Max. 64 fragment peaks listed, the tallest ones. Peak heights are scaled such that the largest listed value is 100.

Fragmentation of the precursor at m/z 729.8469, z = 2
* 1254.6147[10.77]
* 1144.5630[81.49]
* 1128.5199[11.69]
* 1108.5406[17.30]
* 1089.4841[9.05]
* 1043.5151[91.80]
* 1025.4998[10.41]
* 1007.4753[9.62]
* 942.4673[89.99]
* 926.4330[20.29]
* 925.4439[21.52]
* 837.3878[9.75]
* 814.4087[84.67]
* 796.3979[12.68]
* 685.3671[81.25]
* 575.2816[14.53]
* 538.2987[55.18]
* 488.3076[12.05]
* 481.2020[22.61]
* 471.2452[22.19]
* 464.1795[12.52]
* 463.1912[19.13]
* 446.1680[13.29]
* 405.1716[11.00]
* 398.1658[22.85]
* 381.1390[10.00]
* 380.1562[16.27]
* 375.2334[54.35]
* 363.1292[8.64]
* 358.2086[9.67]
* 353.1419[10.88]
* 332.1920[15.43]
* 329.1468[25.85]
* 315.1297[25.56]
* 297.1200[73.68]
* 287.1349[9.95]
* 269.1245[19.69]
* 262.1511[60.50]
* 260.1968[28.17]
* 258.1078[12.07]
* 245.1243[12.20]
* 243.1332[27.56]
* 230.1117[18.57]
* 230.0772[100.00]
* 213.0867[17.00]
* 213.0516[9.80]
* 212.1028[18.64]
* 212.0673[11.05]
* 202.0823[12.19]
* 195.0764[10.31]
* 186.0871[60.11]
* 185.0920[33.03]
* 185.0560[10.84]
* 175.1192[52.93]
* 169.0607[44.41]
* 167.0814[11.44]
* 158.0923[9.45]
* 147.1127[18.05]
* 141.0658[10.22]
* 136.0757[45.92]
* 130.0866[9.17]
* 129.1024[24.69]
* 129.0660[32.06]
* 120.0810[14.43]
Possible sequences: {"EGQTTQEFYLSR": "99%"}
Error: +0.4 ppm
Neutral mass: 1457.679 Da
Order not shown by the fragments: E1-Q3
Annotation:
y8 1043.5151
y7 942.4673
y6 814.4087
y9 1144.5630
y5 685.3671
b3-H2O 297.1200
y2 262.1511
internal-GQ 186.0871
y4 538.2987
y3 375.2334
y1 175.1192
imm Y 136.0757
b2-H2O 169.0607
b3 315.1297
b4-H2O 398.1658
y7-NH3 925.4439
internal-QT-H2O 212.1028
internal-QT 230.1117
imm F 120.0810
y6-H2O 796.3979
y2-NH3 245.1243
internal-QE 258.1078
y10-H2O 1254.6147
y8-H2O 1025.4998
a3 287.1349
y3-NH3 358.2086
y1-NH3 158.0923

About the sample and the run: Species in the dataset: Spodoptera frugiperda and Trichoplusia ni. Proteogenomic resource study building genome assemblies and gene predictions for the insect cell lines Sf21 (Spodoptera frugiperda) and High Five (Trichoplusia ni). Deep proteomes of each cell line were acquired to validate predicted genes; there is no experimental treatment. Proteins were proteolysed with trypsin. The software merged each recognised isotope cluster into one peak at charge 1.